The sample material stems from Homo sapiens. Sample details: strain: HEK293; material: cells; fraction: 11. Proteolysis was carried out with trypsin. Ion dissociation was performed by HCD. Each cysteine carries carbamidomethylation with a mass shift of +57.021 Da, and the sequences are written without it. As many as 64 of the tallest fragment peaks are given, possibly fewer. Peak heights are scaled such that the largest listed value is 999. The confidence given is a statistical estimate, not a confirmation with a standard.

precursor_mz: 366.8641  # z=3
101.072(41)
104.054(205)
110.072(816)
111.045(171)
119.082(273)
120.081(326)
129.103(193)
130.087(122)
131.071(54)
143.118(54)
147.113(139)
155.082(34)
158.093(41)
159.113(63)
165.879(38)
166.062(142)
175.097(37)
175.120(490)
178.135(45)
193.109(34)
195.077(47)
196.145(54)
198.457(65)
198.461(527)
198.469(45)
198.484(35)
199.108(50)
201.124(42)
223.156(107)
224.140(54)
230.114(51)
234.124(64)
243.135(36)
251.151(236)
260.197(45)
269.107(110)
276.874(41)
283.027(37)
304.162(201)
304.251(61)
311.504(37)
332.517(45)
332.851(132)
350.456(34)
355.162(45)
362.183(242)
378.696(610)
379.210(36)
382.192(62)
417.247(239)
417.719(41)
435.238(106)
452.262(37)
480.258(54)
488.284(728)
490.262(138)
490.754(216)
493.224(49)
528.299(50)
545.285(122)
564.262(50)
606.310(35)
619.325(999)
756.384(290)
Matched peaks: y1 +R 175.120; y2 +E 304.162; y3 +L 417.247; y4 +A 488.284; y5 +M 619.325; y6 +H 756.384; y6++ 378.696; y7++ +L 435.238; b2 +TQ 230.114; b4 +LH 480.258; y1-NH3 158.093; y8-H2O++ 490.262; y8-NH3++ 490.754; a4 452.262; int(LH-CO) 223.156; int(LE) 243.135; int(LH) 251.151; int(HM) 269.107; int(QLH) 379.210; int(LHM) 382.192; Imm-Q 101.072; Imm-M 104.054; Imm-H 110.072
ID: TQLHMALER
Confidence: 99%
PTMs: none
Molecular formula: C46H79N15O14S
Error: +4.8 ppm
From protein: Coiled-coil domain-containing protein 106 (CCDC106, Q9BWC9)
Precursor neutral mass: 1097.570 Da
Order not fixed by the main ion series: T1-Q2